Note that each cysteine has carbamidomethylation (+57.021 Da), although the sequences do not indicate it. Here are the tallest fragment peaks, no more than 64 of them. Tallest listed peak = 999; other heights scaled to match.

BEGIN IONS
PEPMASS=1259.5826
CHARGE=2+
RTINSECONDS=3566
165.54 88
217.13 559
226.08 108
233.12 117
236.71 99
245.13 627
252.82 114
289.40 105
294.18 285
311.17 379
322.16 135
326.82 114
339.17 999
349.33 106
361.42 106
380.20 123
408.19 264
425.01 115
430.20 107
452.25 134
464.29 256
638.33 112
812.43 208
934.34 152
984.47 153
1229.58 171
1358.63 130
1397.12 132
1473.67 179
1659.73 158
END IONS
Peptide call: AN(-nh3)GLLPFYWDEGSTGDNSFGIFK [0.70]; something else [0.30]
Neutral mass: 2517.151 Da
Assigned peaks: 217.13 int(PF-CO) | 226.08 b3 | 245.13 int(PF) | 294.18 y2 | 311.17 a4 | 339.17 b4 | 408.19 int(PFY) | 452.25 b5 | 464.29 y4 | 812.43 y7 | 984.47 y9 | 1229.58 y12 | 1358.63 y13 | 1473.67 y14 | 1659.73 y15

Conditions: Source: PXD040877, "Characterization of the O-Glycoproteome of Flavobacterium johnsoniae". The biological material was derived from Flavobacterium johnsoniae UW101. The proteins underwent trypsin digestion. Note that the instrument was Orbitrap Fusion Lumos.